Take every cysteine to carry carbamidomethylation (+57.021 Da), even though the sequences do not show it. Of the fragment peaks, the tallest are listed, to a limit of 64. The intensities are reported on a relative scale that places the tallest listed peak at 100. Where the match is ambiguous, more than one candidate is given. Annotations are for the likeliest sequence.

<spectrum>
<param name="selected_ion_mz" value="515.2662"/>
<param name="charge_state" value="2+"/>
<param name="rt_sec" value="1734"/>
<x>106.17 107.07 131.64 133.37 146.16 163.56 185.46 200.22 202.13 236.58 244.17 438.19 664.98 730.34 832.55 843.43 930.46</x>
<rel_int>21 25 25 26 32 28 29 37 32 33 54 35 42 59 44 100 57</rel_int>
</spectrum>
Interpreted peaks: 730.34 y5 | 843.43 y6 | 930.46 y7
Possible identities:
  VSLYTW[Dioxidation]TK [0.35]
Measured neutral mass: 1028.518 Da

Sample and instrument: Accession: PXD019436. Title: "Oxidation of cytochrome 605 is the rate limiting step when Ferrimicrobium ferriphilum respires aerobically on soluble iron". The biological material was derived from Ferrimicrobium acidiphilum DSM 19497. Sample details: strain: DSM 19497; material: cells. The peptides result from digestion with trypsin. MS/MS on Orbitrap Fusion, fragmentation by HCD.